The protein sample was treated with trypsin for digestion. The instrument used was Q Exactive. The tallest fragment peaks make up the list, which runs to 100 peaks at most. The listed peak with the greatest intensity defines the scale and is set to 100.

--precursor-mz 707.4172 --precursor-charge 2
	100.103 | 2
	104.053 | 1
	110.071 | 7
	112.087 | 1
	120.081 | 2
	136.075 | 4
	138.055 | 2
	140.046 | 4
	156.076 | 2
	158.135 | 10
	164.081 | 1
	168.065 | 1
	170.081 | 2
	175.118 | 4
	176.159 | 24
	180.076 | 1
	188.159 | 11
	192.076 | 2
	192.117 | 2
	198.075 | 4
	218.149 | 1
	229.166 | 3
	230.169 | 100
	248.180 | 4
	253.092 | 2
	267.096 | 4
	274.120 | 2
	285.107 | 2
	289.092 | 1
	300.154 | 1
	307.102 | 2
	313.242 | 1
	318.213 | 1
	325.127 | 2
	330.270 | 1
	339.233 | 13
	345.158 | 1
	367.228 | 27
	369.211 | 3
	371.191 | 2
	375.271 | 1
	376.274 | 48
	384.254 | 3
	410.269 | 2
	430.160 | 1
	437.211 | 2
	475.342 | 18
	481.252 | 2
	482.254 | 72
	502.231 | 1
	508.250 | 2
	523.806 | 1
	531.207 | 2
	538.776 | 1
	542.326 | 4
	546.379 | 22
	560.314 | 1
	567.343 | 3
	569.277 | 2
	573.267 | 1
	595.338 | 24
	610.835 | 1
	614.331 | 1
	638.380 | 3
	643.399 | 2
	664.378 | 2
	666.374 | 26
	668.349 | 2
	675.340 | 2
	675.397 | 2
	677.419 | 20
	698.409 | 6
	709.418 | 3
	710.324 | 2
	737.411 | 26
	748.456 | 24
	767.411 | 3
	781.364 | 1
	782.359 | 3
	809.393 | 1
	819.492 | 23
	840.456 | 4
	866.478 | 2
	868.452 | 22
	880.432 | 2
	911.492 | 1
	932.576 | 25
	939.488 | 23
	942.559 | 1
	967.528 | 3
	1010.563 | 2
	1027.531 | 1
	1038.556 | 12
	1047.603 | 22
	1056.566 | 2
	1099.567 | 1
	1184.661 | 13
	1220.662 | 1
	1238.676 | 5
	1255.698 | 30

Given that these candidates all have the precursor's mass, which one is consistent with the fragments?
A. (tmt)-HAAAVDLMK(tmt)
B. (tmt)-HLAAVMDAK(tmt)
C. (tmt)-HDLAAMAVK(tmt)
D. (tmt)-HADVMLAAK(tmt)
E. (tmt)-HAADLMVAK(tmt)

C, peptide (tmt)-HDLAAMAVK(tmt). The b and y ion matches total 4 for A, 5 for B, 17 for C, 5 for D and 10 for E.

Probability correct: 99%
Interpreted peaks: 104.053 imm(M), 110.071 imm(H), 230.169 whole tag, 274.120 int(AAM), 300.154 int(DLA), 339.233 a1, 345.158 int(AAMA), 367.228 b1, 369.211 b5²⁺, 371.191 int(DLAA), 376.274 y1, 475.342 y2, 482.254 b2, 546.379 y3, 567.343 a3, 595.338 b3, 638.380 a4, 666.374 b4, 677.419 y4, 698.409 parent-H2O²⁺, 709.418 a5, 737.411 b5, 748.456 y5, 819.492 y6, 840.456 a6, 868.452 b6, 911.492 a7, 932.576 y7, 939.488 b7, 1010.563 a8, 1038.556 b8, 1047.603 y8